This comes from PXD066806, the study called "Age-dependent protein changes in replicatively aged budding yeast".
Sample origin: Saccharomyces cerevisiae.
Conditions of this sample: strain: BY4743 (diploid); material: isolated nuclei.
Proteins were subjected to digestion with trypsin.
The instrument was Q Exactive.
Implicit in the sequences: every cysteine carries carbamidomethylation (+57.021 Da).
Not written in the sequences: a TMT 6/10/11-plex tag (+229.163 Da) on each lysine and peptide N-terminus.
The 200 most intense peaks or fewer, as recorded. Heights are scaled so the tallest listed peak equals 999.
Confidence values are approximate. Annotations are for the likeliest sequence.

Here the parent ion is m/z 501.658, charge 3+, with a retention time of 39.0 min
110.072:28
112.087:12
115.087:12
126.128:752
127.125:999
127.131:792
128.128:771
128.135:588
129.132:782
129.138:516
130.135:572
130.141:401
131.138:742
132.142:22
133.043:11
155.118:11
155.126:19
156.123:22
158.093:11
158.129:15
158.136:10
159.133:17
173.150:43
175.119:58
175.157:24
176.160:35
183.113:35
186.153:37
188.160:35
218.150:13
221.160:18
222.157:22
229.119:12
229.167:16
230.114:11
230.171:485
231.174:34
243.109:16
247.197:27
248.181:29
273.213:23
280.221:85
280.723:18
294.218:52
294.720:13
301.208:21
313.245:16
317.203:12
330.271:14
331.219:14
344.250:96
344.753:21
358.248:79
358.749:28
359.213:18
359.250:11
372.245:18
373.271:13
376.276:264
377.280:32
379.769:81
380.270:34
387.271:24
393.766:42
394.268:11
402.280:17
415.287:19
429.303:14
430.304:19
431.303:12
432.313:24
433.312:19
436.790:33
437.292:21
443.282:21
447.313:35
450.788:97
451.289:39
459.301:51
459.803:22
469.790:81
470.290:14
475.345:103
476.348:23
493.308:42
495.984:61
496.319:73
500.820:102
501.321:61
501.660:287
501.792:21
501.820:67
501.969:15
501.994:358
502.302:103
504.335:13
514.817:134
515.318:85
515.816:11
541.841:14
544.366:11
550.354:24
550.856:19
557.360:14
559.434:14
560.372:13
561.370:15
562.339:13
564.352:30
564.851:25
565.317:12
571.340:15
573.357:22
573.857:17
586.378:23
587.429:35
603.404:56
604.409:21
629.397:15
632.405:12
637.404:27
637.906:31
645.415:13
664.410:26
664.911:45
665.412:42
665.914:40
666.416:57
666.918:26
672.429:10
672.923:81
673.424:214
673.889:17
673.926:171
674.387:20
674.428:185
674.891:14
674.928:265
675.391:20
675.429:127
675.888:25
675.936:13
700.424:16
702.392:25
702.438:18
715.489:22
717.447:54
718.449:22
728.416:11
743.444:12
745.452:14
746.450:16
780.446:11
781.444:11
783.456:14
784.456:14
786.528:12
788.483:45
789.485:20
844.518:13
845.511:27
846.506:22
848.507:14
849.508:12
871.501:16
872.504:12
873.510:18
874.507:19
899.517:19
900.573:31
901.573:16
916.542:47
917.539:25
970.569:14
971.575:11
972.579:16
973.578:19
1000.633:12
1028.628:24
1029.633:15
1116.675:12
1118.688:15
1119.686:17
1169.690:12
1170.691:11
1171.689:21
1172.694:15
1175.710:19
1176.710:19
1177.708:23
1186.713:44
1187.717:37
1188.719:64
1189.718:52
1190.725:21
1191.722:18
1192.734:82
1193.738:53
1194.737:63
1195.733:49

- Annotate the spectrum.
  376.28 (y1) | 475.35 (y2) | 603.40 (y3) | 717.45 (y4) | 788.48 (y5) | 916.54 (y6) | 587.43 (b1) | 294.22 (b1^2) | 715.49 (b2) | 358.25 (b2^2) | 786.53 (b3) | 393.77 (b3^2) | 900.57 (b4) | 450.79 (b4^2) | 1028.63 (b5) | 514.82 (b5^2) | 564.35 (b6^2) | 586.38 (y3-NH3) | 700.42 (y4-NH3) | 899.52 (y6-NH3) | 559.43 (a1) | 1000.63 (a5) | 495.98 (prec-NH3^3) | 501.66 (prec^3) | 230.17 (tag ion) | 126.13 (tag reporter) | 127.13 (tag reporter) | 127.13 (tag reporter) | 128.13 (tag reporter) | 128.14 (tag reporter) | 129.13 (tag reporter) | 129.14 (tag reporter) | 130.14 (tag reporter) | 130.14 (tag reporter) | 131.14 (tag reporter) | 132.14 (tag reporter 13C) | 231.17 (tag ion 13C) | 294.72 (b1^2 13C) | 358.75 (b2^2 13C) | 359.25 (b2^2 13C2) | 377.28 (y1 13C) | 394.27 (b3^2 13C) | 451.29 (b4^2 13C) | 476.35 (y2 13C) | 496.32 (prec-NH3^3 13C) | 515.32 (b5^2 13C) | 515.82 (b5^2 13C2) | 564.85 (b6^2 13C) | 604.41 (y3 13C) | 718.45 (y4 13C) | 789.49 (y5 13C) | 901.57 (b4 13C) | 917.54 (y6 13C) | 1029.63 (b5 13C)

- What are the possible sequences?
  KQANQVK
Certainty: 0.99

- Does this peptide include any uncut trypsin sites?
  Yes, 1: after K1.

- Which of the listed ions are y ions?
  y1, y2, y3, y4, y5 and y6.

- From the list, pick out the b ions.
  b1, b2, b3, b4, b5 and b6.

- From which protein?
  Small ribosomal subunit protein eS1B (RPS1B, P23248), residues 145 to 151; number of other genes with the same peptide: 1.